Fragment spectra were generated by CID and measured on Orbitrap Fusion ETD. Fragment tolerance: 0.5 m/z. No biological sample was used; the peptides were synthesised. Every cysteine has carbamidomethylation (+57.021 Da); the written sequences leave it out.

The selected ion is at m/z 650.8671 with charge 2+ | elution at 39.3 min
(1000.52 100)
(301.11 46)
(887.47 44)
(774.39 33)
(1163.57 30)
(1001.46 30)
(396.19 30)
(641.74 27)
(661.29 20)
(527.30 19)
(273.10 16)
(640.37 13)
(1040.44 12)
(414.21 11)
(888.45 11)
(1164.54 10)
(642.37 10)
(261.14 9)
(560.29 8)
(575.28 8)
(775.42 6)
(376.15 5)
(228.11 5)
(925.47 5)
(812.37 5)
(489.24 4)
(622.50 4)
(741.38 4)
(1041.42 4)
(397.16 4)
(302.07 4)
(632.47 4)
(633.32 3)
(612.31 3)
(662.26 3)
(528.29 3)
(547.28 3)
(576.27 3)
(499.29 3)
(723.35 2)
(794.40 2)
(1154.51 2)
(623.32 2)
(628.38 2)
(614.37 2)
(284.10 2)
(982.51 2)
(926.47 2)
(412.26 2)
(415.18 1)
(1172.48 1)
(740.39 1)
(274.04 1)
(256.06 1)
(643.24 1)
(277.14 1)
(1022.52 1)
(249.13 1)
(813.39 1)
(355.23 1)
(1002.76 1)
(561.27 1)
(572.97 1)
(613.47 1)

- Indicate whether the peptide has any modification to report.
  Nope.

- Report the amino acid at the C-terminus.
  Lysine, K.

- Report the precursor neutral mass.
  1299.720 Da, where the mass equals 2 times (m/z − 1.00728).

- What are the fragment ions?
  261.14 [y3], 376.15 [y4], 489.24 [y5], 560.29 [y6], 661.29 [y7], 774.39 [y8], 887.47 [y9], 1000.52 [y10], 1163.57 [y11], 301.11 [b2], 414.21 [b3], 527.30 [b4], 640.37 [b5], 741.38 [b6], 812.37 [b7], 925.47 [b8], 1040.44 [b9], 1154.51 [b11], 396.19 [b3-H2O], 723.35 [b6-H2O], 794.40 [b7-H2O], 273.10 [a2], 499.29 [a4], 612.31 [a5], 641.74 [prec-H2O²⁺], 415.18 [b3 iso1], 528.29 [b4 iso1], 561.27 [y6 iso1], 662.26 [y7 iso1], 775.42 [y8 iso1], 813.39 [b7 iso1], 888.45 [y9 iso1], 926.47 [b8 iso1], 1001.46 [y10 iso1], 1041.42 [b9 iso1], 1164.54 [y11 iso1]

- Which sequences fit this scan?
  HYLLITAIDGGK, almost certain

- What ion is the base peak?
  m/z 1000.52 is assigned as y10, that is, the last 10 residues (LLITAIDGGK), charge 1+.

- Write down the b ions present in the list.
  b2, b3, b4, b5, b6, b7, b8, b9 and b11.

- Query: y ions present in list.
  y3, y4, y5, y6, y7, y8, y9, y10 and y11.

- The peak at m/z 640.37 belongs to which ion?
  m/z 640.37 is assigned as b5, that is, the first 5 residues (HYLLI), charge 1+.